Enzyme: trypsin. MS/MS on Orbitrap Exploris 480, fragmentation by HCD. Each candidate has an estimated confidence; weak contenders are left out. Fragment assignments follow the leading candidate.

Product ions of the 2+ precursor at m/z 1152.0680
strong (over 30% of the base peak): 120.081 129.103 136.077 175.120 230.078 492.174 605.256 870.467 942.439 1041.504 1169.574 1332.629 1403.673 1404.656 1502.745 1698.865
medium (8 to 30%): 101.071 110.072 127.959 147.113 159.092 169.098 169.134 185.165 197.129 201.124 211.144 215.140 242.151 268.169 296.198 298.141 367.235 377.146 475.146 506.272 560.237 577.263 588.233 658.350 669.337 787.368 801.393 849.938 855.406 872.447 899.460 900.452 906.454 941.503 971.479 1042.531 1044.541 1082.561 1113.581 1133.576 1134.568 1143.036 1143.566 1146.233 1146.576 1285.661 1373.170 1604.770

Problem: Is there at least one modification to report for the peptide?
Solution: Modifications to report: none.

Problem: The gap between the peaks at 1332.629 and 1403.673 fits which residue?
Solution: The two peaks differ by 71.044; this matches alanine (A), residue mass 71.037.

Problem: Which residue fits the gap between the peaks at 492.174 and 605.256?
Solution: Gap: 113.082 | Match: leucine or isoleucine (L/I) | Residue mass: 113.084

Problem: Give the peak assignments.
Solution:
175.120	y1+ +R
506.272	y4+ +SMI
669.337	y5+ +Y
855.406	y7+ +GE
942.439	y8+ +S
1041.504	y9+ +V
1169.574	y10+ +Q
1332.629	y11+ +Y
1403.673	y12+ +A
1502.745	y13+ +V
1698.865	y15+ +PV
849.938	y15++
906.454	y16++ +L
230.078	b2+ +DN
377.146	b3+ +F
492.174	b4+ +D
605.256	b5+ +L
801.393	b7+ +PV
900.452	b8+ +V
971.479	b9+ +A
1134.568	b10+ +Y
475.146	b4-NH3+
588.233	b5-NH3+
577.263	a5+
1143.036	parent-H2O++
169.134	internal-PV-CO
197.129	internal-PV
211.144	internal-LP
296.198	internal-PVV
367.235	internal-PVVA
101.071	Imm-Q
120.081	Imm-F
136.077	Imm-Y

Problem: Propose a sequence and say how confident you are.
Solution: DNFDLPVVAYQVSGEYSMIR, confident, 99%

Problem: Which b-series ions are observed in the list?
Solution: b2, b3, b4, b5, b7, b8, b9 and b10.

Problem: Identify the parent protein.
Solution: Delta-aminolevulinic acid dehydratase (hemB, Q72DS3, Nitratidesulfovibrio vulgaris), residues 267 to 286.

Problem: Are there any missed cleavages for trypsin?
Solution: Count: 0.